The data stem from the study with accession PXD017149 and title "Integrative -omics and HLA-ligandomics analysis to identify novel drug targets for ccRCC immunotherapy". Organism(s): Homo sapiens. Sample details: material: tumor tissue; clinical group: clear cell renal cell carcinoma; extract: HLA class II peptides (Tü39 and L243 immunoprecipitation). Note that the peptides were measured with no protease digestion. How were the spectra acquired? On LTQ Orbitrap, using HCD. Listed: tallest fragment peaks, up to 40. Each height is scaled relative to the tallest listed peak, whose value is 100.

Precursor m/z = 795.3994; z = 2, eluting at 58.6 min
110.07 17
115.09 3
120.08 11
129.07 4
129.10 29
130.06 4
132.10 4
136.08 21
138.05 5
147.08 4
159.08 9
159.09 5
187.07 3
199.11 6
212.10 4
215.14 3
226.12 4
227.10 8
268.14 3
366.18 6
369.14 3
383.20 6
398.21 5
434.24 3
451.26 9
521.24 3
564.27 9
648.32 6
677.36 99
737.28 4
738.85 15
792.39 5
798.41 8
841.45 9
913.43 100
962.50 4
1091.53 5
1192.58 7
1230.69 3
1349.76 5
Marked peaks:
mz,ion
132.10,y1+
451.26,y3+
677.36,y5+
792.39,y6+
1091.53,y9+
1192.58,y10+
398.21,b3+
798.41,b7+
913.43,b8+
648.32,b11++
434.24,y3-NH3+
159.08,internal-TG
199.11,internal-PE-CO
227.10,internal-PE
383.20,internal-PER
136.08,immonium Y
Candidate: [Acetyl]-AQRTGLEDPERYL
Chance of being right: 99%
Alternative assignments: none
Mods: acetylation on the N-terminus; Elemental formula: C68H108N20O24; Theoretical neutral mass: 1588.7845 Da; Matched intensity: 65%; Backbone bonds with an ion: 7 of 12; Taxon: Homo sapiens; Order not shown by the fragments: A1-R3, G5-E7, P9-E10